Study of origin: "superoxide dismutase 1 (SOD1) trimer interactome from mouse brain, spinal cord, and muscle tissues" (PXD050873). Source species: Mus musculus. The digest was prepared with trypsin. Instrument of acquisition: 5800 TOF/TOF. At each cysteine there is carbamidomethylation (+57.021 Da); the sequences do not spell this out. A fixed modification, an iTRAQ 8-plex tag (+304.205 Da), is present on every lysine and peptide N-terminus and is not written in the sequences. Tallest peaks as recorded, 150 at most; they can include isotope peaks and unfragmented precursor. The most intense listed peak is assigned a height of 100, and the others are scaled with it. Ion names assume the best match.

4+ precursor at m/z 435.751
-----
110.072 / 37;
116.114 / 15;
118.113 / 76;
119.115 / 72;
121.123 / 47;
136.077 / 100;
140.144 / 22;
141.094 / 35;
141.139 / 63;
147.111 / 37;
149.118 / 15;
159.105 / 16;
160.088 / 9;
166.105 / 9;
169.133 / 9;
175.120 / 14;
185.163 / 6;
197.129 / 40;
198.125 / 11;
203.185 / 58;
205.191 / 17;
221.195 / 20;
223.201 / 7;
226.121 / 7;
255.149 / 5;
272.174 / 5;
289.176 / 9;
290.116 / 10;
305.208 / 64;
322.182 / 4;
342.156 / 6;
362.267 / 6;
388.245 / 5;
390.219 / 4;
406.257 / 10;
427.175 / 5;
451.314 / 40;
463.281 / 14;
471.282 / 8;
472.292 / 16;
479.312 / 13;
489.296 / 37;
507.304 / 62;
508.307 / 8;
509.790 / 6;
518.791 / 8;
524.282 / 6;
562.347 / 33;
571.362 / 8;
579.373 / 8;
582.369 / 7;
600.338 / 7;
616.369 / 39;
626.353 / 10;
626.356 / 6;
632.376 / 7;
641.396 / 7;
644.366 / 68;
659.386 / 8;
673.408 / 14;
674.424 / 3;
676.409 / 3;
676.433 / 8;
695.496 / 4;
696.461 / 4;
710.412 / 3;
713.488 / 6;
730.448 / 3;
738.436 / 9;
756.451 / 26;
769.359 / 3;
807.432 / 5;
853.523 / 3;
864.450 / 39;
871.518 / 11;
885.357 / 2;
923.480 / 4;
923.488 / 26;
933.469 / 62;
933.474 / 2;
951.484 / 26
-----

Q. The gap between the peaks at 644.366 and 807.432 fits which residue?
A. The match is tyrosine (Y): gap 163.066, residue mass 163.063.

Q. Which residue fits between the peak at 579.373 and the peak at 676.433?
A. A difference of 97.060 is observed; it matches proline (P), residue mass 97.053.

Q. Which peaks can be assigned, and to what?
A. 110.072 (Imm-H), 116.114 (reporter ion), 118.113 (reporter ion), 119.115 (reporter ion), 121.123 (reporter ion), 136.077 (Imm-Y), 406.257 (b(1)), 451.314 (y(1)), 479.312 (a(2)), 489.296 (b(2)-H2O), 507.304 (b(2)), 508.307 (b(2) M+1), 562.347 (y(2)-NH3), 579.373 (y(2)), 616.369 (a(3)), 626.356 (b(3)-H2O), 644.366 (b(3)), 676.433 (y(3)), 807.432 (b(4)), 864.450 (b(5)), 923.488 (a(6)), 933.474 (b(6)-H2O), 951.484 (b(6))

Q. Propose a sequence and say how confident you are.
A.
1) TTHYGSLPQK: 0.99

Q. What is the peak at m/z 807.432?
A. m/z 807.432 is assigned as b(4), that is, the first 4 residues (TTHY), charge 1+.

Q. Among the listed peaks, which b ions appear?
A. b1, b2, b3, b4, b5 and b6.

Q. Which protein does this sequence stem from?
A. Myelin basic protein (Mbp, P04370), residues 196 to 205.

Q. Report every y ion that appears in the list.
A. y1, y2 and y3.